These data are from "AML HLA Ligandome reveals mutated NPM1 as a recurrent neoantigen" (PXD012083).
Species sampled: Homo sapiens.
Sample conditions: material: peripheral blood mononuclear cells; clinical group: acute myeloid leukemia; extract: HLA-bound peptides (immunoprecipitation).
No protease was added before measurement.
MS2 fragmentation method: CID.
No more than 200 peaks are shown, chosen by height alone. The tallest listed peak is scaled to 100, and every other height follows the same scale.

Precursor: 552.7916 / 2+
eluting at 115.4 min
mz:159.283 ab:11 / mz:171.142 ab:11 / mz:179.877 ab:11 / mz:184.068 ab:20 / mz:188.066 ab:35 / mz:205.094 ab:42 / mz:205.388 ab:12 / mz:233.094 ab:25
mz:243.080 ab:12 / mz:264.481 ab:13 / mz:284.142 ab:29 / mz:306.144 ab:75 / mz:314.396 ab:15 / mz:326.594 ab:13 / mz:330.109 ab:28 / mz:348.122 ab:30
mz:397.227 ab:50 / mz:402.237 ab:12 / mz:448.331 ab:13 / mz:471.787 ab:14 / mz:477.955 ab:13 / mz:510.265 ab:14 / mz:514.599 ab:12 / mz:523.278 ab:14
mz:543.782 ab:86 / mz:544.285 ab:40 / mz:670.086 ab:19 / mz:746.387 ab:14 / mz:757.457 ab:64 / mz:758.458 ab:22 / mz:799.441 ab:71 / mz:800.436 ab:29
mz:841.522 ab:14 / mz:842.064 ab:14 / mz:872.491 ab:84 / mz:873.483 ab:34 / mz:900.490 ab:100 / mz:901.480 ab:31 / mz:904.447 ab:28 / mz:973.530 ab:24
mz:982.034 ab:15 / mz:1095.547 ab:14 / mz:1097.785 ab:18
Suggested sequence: MTDPKLITW
How sure: 0.99
Formula: C51H81N11O14S
Intensity explained: 56%
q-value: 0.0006
Neutral mass: 1103.569 Da
Residues whose order the peaks leave open: P4-I7
Fragment assignments:
  205.094 y1
  233.094 b2
  306.144 y2
  330.109 b3-18
  348.122 b3
  543.782 prec-18^2+
  544.285 prec-18^2+ 13C
  757.457 y6
  758.458 y6 13C
  799.441 b7
  872.491 y7
  900.490 b8
  973.530 y8